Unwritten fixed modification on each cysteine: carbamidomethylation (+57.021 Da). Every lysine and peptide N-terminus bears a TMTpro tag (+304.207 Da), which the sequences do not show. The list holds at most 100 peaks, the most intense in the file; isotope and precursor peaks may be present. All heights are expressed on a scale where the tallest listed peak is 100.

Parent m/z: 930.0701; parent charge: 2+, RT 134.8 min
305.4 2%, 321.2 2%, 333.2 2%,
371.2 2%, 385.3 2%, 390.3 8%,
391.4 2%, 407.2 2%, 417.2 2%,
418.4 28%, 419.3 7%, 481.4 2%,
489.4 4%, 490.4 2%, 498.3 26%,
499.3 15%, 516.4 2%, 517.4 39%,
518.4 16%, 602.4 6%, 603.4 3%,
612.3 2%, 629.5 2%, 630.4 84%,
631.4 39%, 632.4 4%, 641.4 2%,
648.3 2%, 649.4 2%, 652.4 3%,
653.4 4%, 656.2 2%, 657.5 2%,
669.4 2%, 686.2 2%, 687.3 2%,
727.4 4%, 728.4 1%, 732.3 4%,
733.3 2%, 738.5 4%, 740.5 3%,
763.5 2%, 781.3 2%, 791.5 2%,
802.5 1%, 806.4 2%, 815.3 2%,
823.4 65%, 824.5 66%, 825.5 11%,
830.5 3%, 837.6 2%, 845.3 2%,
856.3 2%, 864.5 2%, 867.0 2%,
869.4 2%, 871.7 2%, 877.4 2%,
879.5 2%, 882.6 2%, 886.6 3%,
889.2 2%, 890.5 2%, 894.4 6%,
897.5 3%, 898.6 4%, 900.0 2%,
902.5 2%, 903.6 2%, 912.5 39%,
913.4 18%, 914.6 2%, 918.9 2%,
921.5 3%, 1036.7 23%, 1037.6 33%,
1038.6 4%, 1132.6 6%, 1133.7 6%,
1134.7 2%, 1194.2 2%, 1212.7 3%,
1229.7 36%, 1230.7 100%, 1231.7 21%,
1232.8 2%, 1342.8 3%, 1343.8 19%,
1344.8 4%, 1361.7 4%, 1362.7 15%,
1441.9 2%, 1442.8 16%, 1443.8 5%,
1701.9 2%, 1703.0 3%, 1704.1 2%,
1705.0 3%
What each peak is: y_4 at 498.3, y_7 +PLD at 823.4, y_10 +PPD at 1132.6, y_11 +P at 1229.7, y_12 +L at 1342.8, y_13 +V at 1441.9, b_1 +L at 418.4, b_2 +V at 517.4, b_3 +L at 630.4, b_4 +P at 727.4, b_5 +P at 824.5, b_7 +PD at 1036.7, b_10 +PLD at 1361.7, y_11-NH3 at 1212.7, b_10-H2O at 1343.8, a_1 at 390.3, a_2 at 489.4, a_3 at 602.4, b_1 M+1 at 419.3, b_2 M+1 at 518.4, b_3 M+1 at 631.4, b_4 M+1 at 728.4, b_5 M+1 at 825.5
First choice: LVLPPPDPLDLPLR
Estimated probability: 99%
Could also be: none close
Mods: only the fixed ones | Chemical formula: C82[13C]7H148N18[15N]2O22 | Theoretical neutral mass: 1858.1253 Da | Error: +0.2 ppm | Cleavages seen: 7 of 13 | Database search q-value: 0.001

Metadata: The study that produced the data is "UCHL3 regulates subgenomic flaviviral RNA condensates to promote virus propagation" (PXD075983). The sample is from Homo sapiens. Biotin-labelled proteins captured on streptavidin magnetic beads, eluted by boiling, digested, TMT labelled, peptides fractionated; LC-MS/MS on Q Exactive Orbitrap. Sample conditions: strain: HEK293; material: streptavidin pulldown of cell lysate; extract: biotinylated proteins (BASU proximity labelling, streptavidin enrichment); mixed conditions: ZIKV sfRNA-BoxB or control RNA motif, Zika virus or mock infection. Proteolysis: trypsin. The instrument in this experiment was Q Exactive HF; ions were fragmented by CID. The fragment scans are low resolution (about ±0.5 m/z).